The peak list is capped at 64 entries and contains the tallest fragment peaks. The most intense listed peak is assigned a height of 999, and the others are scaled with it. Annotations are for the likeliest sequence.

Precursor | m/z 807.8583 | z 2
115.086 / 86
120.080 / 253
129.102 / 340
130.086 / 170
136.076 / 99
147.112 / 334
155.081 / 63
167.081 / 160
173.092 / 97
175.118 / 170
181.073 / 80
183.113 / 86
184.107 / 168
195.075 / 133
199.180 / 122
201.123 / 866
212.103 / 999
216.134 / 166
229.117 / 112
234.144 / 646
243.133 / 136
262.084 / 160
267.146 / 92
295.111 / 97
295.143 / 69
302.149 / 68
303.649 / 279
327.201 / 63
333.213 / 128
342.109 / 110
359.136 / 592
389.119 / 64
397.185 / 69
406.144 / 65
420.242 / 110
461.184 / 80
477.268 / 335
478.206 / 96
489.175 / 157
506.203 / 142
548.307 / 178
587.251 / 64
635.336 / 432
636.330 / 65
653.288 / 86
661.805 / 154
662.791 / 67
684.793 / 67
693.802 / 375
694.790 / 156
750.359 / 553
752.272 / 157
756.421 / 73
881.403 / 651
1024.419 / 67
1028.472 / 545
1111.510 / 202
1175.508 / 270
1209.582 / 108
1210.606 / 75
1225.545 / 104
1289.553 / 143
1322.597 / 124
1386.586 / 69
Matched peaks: 147.112: y1 | 234.144: y2 | 333.213: y3 | 420.242: y4 | 477.268: y5 | 548.307: y6 | 635.336: y7 | 750.359: y8 | 881.403: y9 | 1028.472: y10 | 1175.508: y11 | 1289.553: y12 | 1386.586: y13 | 693.802: y13^2 | 229.117: b2 | 587.251: b5 | 129.102: y1-H2O | 130.086: y1-NH3 | 216.134: y2-H2O | 1111.510: y11-CH4SO | 1225.545: y12-CH4SO | 1322.597: y13-CH4SO | 661.805: y13-CH4SO^2 | 684.793: y13-H2O^2 | 201.123: a2 | 184.107: int PN-CO | 212.103: int PN | 262.084: int NM[+15.9949] | 295.111: int M[+15.9949]F | 359.136: int PNM[+15.9949] | 506.203: int PNM[+15.9949]F | 752.272: int PNM[+15.9949]FMD | 120.080: immonium F
Best hit: DIPNM[+15.9949]FMDSAGSVSK [99%]
Molecular formula: C67H107N17O25S2
Calculated mass: 1613.7065 Da
Explained intensity: 76%
From protein: Erlin-2 (ERLIN2, O94905)
Protein positions: 300-314
Species: Homo sapiens
Precursor neutral mass: 1613.702 Da
Residues whose order the peaks leave open: D1-I2

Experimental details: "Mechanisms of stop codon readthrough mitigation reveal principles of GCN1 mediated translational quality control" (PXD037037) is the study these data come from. The study's record names Caenorhabditis elegans and Homo sapiens. Protease for the digest: trypsin. Acquisition details: instrument Q Exactive HF, fragmentation HCD.